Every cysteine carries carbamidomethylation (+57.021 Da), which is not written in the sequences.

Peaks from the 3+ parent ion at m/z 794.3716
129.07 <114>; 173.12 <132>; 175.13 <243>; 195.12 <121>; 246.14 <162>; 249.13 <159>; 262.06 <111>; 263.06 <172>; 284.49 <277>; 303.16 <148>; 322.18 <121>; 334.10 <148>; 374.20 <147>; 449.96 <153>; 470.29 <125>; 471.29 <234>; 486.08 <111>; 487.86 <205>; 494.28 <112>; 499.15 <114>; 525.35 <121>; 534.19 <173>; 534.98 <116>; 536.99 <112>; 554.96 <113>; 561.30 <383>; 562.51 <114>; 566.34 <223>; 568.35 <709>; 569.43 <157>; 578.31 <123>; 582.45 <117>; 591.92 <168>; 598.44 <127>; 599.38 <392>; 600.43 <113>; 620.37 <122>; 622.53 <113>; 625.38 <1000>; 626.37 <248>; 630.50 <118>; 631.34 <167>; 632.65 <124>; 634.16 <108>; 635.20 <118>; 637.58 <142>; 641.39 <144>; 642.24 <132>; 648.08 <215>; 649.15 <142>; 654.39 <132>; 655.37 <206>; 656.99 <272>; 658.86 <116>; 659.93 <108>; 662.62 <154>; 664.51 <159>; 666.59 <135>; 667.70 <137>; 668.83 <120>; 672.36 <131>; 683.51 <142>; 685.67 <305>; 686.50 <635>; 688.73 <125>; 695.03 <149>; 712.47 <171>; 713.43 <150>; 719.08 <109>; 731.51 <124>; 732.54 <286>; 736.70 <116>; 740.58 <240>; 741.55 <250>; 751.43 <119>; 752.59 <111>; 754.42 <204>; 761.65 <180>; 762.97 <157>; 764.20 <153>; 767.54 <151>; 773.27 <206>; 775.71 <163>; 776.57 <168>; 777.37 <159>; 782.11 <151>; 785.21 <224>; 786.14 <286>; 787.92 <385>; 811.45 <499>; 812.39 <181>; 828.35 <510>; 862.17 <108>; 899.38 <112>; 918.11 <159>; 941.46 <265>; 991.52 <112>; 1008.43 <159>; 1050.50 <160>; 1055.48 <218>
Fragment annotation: y1 +R 175.13, y2 +Q 303.16, y3 +A 374.20, y4 +P 471.29, y5 +P 568.35, y6 +G 625.38, y7 +E 754.42, y8 +G 811.45, y10++ +NM[+15.9949] 536.99, y12++ +MQ 666.59, b4 561.30, b9 1050.50, b11++ +MQ 655.37, b12++ +N 712.47, b13++ +M[+15.9949] 786.14, y9-NH3 941.46, b5-NH3 641.39, y5 M+1 569.43, y6 M+1 626.37, y8 M+1 812.39
Best candidate: IYQRPFGGMMQNM[+15.9949]GEGPPAQR [strong]
Modifications: oxidation on M13
Calculated monoisotopic mass: 2380.0875 Da
Precursor mass error: +2.3 ppm
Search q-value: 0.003
Observed mass: 2380.093 Da

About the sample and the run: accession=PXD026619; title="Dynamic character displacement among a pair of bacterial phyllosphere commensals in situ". The study covers Rhizobium sp. Leaf68 and Sphingomonas sp. Leaf257. Protease: trypsin. Recorded with HCD fragmentation (instrument: Orbitrap Fusion). Low-resolution MS/MS; allow 0.5 m/z on fragment masses.